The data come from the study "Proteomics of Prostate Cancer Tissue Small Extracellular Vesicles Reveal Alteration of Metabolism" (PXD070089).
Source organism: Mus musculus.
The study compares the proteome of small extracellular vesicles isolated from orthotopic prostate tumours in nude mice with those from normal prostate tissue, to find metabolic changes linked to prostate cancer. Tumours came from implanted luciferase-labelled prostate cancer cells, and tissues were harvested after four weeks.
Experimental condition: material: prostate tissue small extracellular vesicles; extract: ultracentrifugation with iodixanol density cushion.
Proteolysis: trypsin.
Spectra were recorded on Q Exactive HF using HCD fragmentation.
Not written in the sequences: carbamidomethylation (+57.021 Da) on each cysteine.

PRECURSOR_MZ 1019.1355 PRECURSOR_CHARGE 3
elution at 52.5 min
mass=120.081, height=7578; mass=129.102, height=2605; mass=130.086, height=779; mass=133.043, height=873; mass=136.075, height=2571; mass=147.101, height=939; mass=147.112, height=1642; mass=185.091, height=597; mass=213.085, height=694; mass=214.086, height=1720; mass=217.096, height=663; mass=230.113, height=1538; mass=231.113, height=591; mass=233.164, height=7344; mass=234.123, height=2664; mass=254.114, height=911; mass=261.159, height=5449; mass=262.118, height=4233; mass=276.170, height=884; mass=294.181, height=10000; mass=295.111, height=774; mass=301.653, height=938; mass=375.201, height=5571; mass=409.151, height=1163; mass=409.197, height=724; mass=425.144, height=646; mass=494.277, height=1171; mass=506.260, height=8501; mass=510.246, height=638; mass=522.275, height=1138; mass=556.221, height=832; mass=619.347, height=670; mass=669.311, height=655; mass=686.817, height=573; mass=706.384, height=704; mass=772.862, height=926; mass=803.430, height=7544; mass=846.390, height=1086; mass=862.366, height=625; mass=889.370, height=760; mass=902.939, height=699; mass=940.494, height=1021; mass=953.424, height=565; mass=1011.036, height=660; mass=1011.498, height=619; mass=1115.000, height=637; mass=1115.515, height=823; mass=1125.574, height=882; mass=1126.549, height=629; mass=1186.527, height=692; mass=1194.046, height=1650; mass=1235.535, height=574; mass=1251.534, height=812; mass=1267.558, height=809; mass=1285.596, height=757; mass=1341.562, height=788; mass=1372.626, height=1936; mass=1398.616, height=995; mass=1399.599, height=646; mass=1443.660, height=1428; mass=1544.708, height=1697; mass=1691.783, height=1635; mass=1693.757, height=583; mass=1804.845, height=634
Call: IFNFM[Oxidation]GTCTYLFTASCGQHPSLPDFK (confident)
PTMs: oxidation on M5
Molecular formula: C138H199N33O40S3
Backbone bonds with an ion: 19 of 25
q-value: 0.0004
From protein: Mucin-2 (Fcgbpl1, E9PVG8)
Residues: 463-488
Fragment assignments: immonium F at 120.081; y1-H2O at 129.102; y1-NH3 at 130.086; immonium C(cam) at 133.043; immonium Y at 136.075; y1 at 147.112; int. PS at 185.091; int. PD at 213.085; a2 at 233.164; int. FN-CO at 234.123; b2 at 261.159; int. FN at 262.118; y2-H2O at 276.170; y2 at 294.181; int. FM[Oxidation] at 295.111; b3 at 375.201; int. NFM[Oxidation] at 409.151; a4 at 494.277; y4 at 506.260; b4 at 522.275; int. FNFM[Oxidation] at 556.221; y5 at 619.347; b5 at 669.311; y12++ at 686.817; y6 at 706.384; y14++ at 772.862; y7 at 803.430; y15++ at 846.390; y16++ at 902.939; y8 at 940.494; y19++ at 1115.000; y10 at 1125.574; y21++ at 1194.046; b10 at 1251.534; y22++ at 1267.558; y11 at 1285.596; y12 at 1372.626; y13 at 1443.660; y14 at 1544.708; y15 at 1691.783; y16 at 1804.845